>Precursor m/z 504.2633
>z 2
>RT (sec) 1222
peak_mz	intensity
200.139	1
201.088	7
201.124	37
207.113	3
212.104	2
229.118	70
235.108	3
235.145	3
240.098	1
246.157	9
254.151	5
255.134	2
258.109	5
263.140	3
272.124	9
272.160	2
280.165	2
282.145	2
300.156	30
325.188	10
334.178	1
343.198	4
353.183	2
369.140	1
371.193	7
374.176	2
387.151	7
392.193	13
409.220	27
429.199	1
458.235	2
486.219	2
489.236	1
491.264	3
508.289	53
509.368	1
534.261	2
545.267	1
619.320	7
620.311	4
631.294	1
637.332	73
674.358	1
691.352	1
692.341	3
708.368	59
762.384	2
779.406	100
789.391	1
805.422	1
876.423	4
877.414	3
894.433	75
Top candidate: LDAAEVYAR (confidence 99%)
PTMs: none
Monoisotopic mass: 1006.5084 Da
Error: +3.7 ppm
Explained intensity: 93%
Protein: Apolipophorin isoform X1 (LOC113521068, A0A6J1X726)
Location: 1076-1084
Protein's organism: Galleria mellonella
Measured neutral mass: 1006.512 Da
Interpreted peaks: internal AE at 201.09 | a2 at 201.12 | internal YA-28 at 207.11 | b2 at 229.12 | internal YA at 235.11 | internal VY-28 at 235.15 | y2 at 246.16 | internal DAA at 258.11 | internal VY at 263.14 | internal AAE at 272.12 | a3 at 272.16 | b3-18 at 282.15 | b3 at 300.16 | internal VYA at 334.18 | a4 at 343.20 | b4-18 at 353.18 | b4 at 371.19 | internal DAAE at 387.15 | y3-17 at 392.19 | y3 at 409.22 | y4-17 at 491.26 | y4 at 508.29 | y5-18 at 619.32 | y5 at 637.33 | y6 at 708.37 | y7-17 at 762.38 | y7 at 779.41 | y8-18 at 876.42 | y8-17 at 877.41 | y8 at 894.43

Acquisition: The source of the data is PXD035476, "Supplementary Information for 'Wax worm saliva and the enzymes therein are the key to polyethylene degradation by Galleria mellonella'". The material is from Galleria mellonella. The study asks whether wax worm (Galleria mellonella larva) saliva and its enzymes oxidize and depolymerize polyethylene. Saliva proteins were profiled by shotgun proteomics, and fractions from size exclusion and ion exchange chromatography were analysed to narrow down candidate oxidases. Experimental condition: material: saliva; time: larva; medium: beeswax. Proteolytic enzyme: trypsin. The instrument in this experiment was Q Exactive HF.